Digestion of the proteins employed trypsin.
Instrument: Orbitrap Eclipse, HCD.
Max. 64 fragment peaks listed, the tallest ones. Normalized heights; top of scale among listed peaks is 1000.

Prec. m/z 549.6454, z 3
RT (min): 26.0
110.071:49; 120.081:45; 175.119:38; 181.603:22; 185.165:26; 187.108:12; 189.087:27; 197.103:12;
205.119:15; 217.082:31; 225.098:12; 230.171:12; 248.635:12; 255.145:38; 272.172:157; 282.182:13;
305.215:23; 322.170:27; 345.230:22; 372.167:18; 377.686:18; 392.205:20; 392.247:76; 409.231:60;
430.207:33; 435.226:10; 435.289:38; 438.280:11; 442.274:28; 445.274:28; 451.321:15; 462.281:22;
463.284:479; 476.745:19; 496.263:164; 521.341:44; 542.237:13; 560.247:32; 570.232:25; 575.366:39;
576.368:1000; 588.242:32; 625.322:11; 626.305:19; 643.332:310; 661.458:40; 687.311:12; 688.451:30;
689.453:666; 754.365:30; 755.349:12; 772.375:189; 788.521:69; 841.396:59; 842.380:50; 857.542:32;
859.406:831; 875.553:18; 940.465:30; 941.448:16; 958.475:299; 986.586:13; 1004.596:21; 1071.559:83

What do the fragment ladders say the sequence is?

For the precursor at m/z 549.6454 in charge state 3+, the neutral mass is 1645.914 Da.

Reading the y ions from the C-terminus, with water plus a proton (19.018) as the start:
y1 175.119: +156.101 = R
y2 272.172: +97.053 = P
y3 409.231: +137.059 = H
y4 496.263: +87.032 = S
y5 643.332: +147.069 = F
y6 772.375: +129.043 = E
y7 859.406: +87.031 = S
y8 958.475: +99.069 = V
y9 1071.559: +113.084 = L/I
Step from the last y ion to MH+: 575.36 = residues left unassigned

b-ion series, N-terminus onward, starting at 1.007 (a proton):
b1 392.247: +391.240 = S with the terminal +304.21
b2 463.284: +71.037 = A
b3 576.368: +113.084 = L/I
b4 689.453: +113.085 = L/I
b5 788.521: +99.068 = V
b6 875.553: +87.032 = S
b7 1004.596: +129.043 = E

So the match is [TMTpro]-SAILVSEFSHPR, and its mass works out to 1645.911 Da. These steps cannot tell L from I.

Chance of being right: 99%
Peaks accounted for: b3 (576.37), y7 (859.41), b4 (689.45), b2 (463.28), y5 (643.33), y8 (958.48), y6 (772.38), y4 (496.26), y2 (272.17), y9 (1071.56), b1 (392.25), b5 (788.52), y3 (409.23), y7-H2O (841.40), y7-NH3 (842.38), imm H (110.07), imm F (120.08), a4 (661.46), a2 (435.29), y1 (175.12), y2-NH3 (255.15), y7++ (430.21), b6-H2O (857.54), SE internal (217.08), y8-H2O (940.47), y6-H2O (754.37), b2-H2O (445.27), SE-CO internal (189.09), y5++ (322.17), intact tag (305.22), b7 (1004.60), y3-NH3 (392.21), y5-NH3 (626.31), y6-H2O++ (377.69), b6 (875.55), FSH internal (372.17), y8-NH3 (941.45), y3++ (205.12), b7-H2O (986.59), SH-CO internal (197.10), SH internal (225.10), y6-NH3 (755.35), VS internal (187.11), y4++ (248.64), y5-H2O (625.32)